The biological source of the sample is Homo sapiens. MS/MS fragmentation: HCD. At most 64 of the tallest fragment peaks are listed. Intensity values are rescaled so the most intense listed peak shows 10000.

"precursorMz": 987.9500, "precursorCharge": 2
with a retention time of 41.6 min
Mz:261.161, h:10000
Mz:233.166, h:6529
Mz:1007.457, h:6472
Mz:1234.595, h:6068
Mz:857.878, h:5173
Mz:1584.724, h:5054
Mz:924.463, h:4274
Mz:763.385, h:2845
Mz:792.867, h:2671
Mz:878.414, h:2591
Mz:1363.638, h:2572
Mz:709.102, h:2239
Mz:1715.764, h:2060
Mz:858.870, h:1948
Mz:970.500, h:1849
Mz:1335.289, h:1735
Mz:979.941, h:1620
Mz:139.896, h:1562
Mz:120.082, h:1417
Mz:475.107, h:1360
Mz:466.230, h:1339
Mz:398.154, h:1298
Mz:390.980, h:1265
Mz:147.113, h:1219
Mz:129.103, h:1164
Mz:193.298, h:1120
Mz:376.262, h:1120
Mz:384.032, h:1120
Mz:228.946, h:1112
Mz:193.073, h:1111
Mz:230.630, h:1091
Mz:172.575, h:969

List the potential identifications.
IFMGYQ(deam)NIEDEEETKK, strong

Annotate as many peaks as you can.
120.082 is imm(F) | 129.103 is y1-H2O | 147.113 is y1 | 233.166 is a2 | 261.161 is b2 | 376.262 is y3 | 763.385 is y6 | 857.878 is y14(2+) | 878.414 is y7 | 1007.457 is y8 | 1234.595 is y10 | 1363.638 is y11